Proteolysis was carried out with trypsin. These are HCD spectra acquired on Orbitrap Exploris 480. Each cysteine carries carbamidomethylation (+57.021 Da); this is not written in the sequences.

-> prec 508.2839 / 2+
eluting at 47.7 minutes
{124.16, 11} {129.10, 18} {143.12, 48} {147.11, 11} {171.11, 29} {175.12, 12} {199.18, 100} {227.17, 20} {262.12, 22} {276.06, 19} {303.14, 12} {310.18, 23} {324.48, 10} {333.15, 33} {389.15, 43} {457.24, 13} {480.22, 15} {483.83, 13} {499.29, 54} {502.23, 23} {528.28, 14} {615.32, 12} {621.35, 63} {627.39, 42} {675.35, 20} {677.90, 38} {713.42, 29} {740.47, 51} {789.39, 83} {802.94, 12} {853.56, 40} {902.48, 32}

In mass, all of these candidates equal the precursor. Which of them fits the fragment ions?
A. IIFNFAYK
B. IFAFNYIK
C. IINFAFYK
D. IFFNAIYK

C - IINFAFYK.

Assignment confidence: 0.99
Annotation: 147.11 y1, 310.18 y2, 457.24 y3, 528.28 y4, 675.35 y5, 789.39 y6, 902.48 y7, 227.17 b2, 129.10 y1-H2O, 199.18 a2, 333.15 internal NFA